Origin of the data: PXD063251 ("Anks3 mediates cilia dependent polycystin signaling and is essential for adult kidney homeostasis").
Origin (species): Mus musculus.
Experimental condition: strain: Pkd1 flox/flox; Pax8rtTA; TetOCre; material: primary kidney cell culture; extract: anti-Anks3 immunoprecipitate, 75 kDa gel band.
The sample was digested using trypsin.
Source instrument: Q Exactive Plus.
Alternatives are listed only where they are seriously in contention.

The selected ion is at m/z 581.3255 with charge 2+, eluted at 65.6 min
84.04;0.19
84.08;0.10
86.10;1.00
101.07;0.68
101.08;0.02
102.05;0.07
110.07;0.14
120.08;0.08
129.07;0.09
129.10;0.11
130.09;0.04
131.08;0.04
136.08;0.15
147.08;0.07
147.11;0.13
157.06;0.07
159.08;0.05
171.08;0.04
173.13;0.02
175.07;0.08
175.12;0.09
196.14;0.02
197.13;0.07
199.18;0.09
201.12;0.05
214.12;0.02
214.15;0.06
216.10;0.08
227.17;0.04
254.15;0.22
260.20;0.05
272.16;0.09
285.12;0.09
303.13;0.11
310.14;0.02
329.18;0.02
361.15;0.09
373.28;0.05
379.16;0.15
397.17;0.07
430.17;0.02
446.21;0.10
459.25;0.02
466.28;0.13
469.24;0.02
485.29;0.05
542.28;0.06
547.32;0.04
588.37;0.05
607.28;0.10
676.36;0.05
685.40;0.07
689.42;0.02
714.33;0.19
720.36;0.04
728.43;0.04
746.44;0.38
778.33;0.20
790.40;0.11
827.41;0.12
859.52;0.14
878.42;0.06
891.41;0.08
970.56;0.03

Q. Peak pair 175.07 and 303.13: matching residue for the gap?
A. The step is 128.06; glutamine (Q) has residue mass 128.06 and matches it.

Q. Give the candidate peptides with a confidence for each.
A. SSQIGTSQLLK - 0.99

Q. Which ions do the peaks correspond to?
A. 86.10 -> imm L/I, 101.07 -> imm Q, 746.44 -> y7, 254.15 -> internal IGT-H2O, 84.04 -> imm Q-NH3, 859.52 -> y8, 147.11 -> y1, 303.13 -> b3, 129.10 -> y1-H2O, 84.08 -> imm K-NH3, 285.12 -> b3-H2O, 272.16 -> internal IGT, 175.07 -> b2, 147.08 -> a2, 157.06 -> b2-H2O, 588.37 -> y5, 485.29 -> y9-H2O++, 260.20 -> y2, 373.28 -> y3, 130.09 -> y1-NH3, 728.43 -> y7-H2O, 970.56 -> y9-NH3, 689.42 -> y6, 329.18 -> internal SQI

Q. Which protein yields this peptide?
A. KAT8 regulatory NSL complex subunit 3 (Kansl3, A2RSY1), residues 554 to 564.

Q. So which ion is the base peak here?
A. m/z 86.10 represents imm L/I, namely the immonium ion of leucine or isoleucine.

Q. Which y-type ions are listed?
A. y1, y2, y3, y5, y6, y7 and y8.

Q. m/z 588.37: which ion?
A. The peak at m/z 588.37 is assigned to y5, which represents the last 5 residues (SQLLK), charge 1+.